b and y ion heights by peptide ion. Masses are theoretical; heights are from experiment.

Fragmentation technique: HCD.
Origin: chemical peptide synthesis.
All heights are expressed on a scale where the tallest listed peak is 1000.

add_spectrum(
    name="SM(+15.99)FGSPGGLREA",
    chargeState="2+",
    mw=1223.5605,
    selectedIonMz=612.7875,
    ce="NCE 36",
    peaks=[(235.07,440,"b2"),(350.19,90,"y7++"),(375.20,60,"y3"),(382.14,60,"b3"),(545.30,30,"y5"),(602.33,120,"y6"),(699.38,990,"y7"),(786.41,250,"y8"),(843.43,620,"y9"),(990.50,1000,"y10")]
)

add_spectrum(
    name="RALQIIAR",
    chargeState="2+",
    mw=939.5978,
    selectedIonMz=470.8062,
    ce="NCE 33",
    peaks=[(175.12,1000,"y1"),(228.15,30,"b2"),(235.15,90,"b4++"),(246.16,80,"y2"),(291.69,40,"b5++"),(341.23,30,"b3"),(348.23,30,"b6++"),(359.24,70,"y3"),(469.29,330,"b4"),(472.32,100,"y4"),(582.37,550,"b5"),(600.38,150,"y5"),(695.46,320,"b6"),(713.47,260,"y6"),(766.49,370,"b7"),(784.50,510,"y7")]
)

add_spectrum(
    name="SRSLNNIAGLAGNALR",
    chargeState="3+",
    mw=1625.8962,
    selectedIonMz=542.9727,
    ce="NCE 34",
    peaks=[(175.12,130,"y1"),(244.14,20,"b2"),(279.65,20,"b5++"),(288.20,40,"y2"),(331.17,10,"b3"),(336.67,150,"b6++"),(357.72,10,"y7++"),(359.24,30,"y3"),(393.22,80,"b7++"),(428.74,30,"b8++"),(444.26,40,"b4"),(457.25,30,"b9++"),(473.28,70,"y4"),(530.30,600,"y5"),(558.30,160,"b5"),(601.34,650,"y6"),(672.34,1000,"b6"),(714.43,90,"y7"),(771.45,650,"y8"),(785.43,130,"b7"),(842.48,630,"y9"),(856.46,70,"b8"),(913.48,360,"b9"),(1026.57,20,"b10")]
)

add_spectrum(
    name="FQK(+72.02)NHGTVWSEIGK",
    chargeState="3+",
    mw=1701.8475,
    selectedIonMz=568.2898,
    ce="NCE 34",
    peaks=[(147.11,724,"y1"),(159.11,732,"y3++"),(204.13,1000,"y2"),(276.13,306,"b2"),(317.22,596,"y3"),(364.18,108,"b5++"),(392.69,86,"b6++"),(443.21,95,"b7++"),(446.26,135,"y4"),(476.25,188,"b3"),(533.29,584,"y5"),(557.29,276,"y10++"),(590.29,112,"b4"),(614.31,103,"y11++"),(714.37,682,"y12++"),(719.37,580,"y6"),(727.35,74,"b5"),(778.40,145,"y13++"),(818.44,171,"y7"),(885.42,102,"b7"),(919.49,180,"y8"),(976.51,314,"y9"),(984.49,193,"b8"),(1113.57,113,"y10")]
)

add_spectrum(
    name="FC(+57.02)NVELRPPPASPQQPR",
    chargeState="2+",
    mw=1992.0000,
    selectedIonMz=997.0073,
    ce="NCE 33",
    peaks=[(175.12,267,"y1"),(272.17,109,"y2"),(308.11,126,"b2"),(422.15,155,"b3"),(672.38,176,"y12++"),(919.45,521,"b7"),(977.52,144,"y9"),(1074.57,1000,"y10"),(1368.67,176,"b12")]
)

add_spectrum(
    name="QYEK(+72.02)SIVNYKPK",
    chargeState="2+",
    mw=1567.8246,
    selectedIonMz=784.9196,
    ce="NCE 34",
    peaks=[(147.11,273,"y1"),(244.17,1000,"y2"),(292.13,176,"b2"),(372.26,250,"y3"),(421.17,219,"b3"),(535.32,122,"y4"),(574.84,64,"y9++"),(621.29,52,"b4"),(639.36,39,"y10++"),(649.37,310,"y5"),(720.89,41,"y11++"),(748.44,338,"y6"),(861.52,184,"y7"),(948.55,549,"y8"),(1148.67,208,"y9"),(1197.58,67,"b9"),(1277.71,239,"y10")]
)

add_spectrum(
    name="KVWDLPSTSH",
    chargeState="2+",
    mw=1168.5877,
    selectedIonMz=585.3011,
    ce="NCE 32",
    peaks=[(156.08,487,"y1"),(228.17,115,"b2"),(243.11,256,"y2"),(344.16,141,"y3"),(414.25,103,"b3"),(431.19,77,"y4"),(528.24,1000,"y5"),(641.33,449,"y6"),(756.35,256,"y7"),(927.49,38,"b8"),(942.43,667,"y8"),(1014.53,77,"b9"),(1041.50,205,"y9")]
)

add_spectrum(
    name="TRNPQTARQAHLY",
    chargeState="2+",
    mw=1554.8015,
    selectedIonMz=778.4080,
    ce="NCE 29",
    peaks=[(258.16,314,"b2"),(372.20,686,"b3"),(432.22,143,"y3"),(527.28,200,"b9++"),(562.80,114,"b10++"),(592.81,143,"y10++"),(631.32,457,"y5"),(649.83,200,"y11++"),(687.87,1000,"b12++"),(727.88,143,"y12++"),(769.40,886,"b7"),(787.42,114,"y6"),(959.51,143,"y8"),(1184.62,628,"y10"),(1298.66,343,"y11")]
)

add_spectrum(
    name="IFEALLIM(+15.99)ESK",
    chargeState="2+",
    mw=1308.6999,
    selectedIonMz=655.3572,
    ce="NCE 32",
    peaks=[(147.11,50,"y1"),(234.14,140,"y2"),(261.16,920,"b2"),(363.19,120,"y3"),(390.20,350,"b3"),(461.24,370,"b4"),(510.22,570,"y4"),(574.32,170,"b5"),(623.31,710,"y5"),(687.41,60,"b6"),(736.39,800,"y6"),(849.48,530,"y7"),(920.51,700,"y8"),(1049.55,1000,"y9"),(1196.62,320,"y10")]
)

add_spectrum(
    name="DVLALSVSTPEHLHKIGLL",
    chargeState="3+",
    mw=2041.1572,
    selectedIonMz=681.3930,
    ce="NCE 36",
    peaks=[(132.10,150,"y1"),(215.10,1000,"b2"),(245.19,90,"y2"),(302.21,30,"y3"),(328.19,930,"b3"),(399.22,530,"b4"),(415.29,50,"y4"),(465.80,80,"y8++"),(512.31,50,"b5"),(530.32,20,"y9++"),(543.39,170,"y5"),(578.85,390,"y10++"),(599.34,30,"b6"),(629.37,120,"y11++"),(672.89,280,"y12++"),(680.45,200,"y6"),(681.87,40,"b13++"),(722.42,210,"y13++"),(765.94,440,"y14++"),(793.53,70,"y7"),(822.48,180,"y15++"),(858.00,170,"y16++"),(914.54,60,"y17++"),(930.59,40,"y8"),(1059.63,20,"y9"),(1156.68,240,"y10"),(1257.73,30,"y11"),(1344.76,50,"y12")]
)

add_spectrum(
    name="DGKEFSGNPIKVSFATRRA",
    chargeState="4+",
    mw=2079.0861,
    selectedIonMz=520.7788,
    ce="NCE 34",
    peaks=[(173.06,20,"b2"),(301.15,30,"b3"),(361.21,10,"y6++"),(404.72,90,"y7++"),(415.92,440,"y11+++"),(418.18,50,"b8++"),(430.19,70,"b4"),(453.93,40,"y12+++"),(454.26,360,"y8++"),(466.71,10,"b9++"),(472.94,30,"y13+++"),(501.95,120,"y14+++"),(518.31,1000,"y9++"),(550.97,140,"y15+++"),(574.85,250,"y10++"),(577.26,40,"b5"),(593.99,70,"y16+++"),(612.32,30,"b17+++"),(623.37,580,"y11++"),(655.69,20,"y18+++"),(664.29,20,"b6"),(680.40,40,"y12++"),(708.91,100,"y13++"),(721.32,80,"b7"),(752.42,170,"y14++"),(825.96,20,"y15++"),(835.36,120,"b8"),(890.48,20,"y16++")]
)

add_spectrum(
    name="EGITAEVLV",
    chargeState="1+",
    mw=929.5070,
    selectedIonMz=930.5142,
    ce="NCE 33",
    peaks=[(187.07,371,"b2"),(231.17,326,"y2"),(300.16,1000,"b3"),(401.20,921,"b4"),(472.24,607,"b5"),(601.28,888,"b6"),(700.35,371,"b7")]
)

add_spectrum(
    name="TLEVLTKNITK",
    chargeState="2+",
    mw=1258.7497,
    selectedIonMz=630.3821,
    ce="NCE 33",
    peaks=[(147.11,130,"y1"),(215.14,1000,"b2"),(248.16,40,"y2"),(344.18,140,"b3"),(409.26,20,"y7++"),(443.25,40,"b4"),(458.79,10,"y8++"),(475.29,50,"y4"),(523.32,40,"y9++"),(556.33,20,"b5"),(579.86,30,"y10++"),(603.38,50,"y5"),(704.43,120,"y6"),(817.51,170,"y7"),(899.52,30,"b8"),(916.58,100,"y8"),(1012.60,10,"b9"),(1045.63,160,"y9")]
)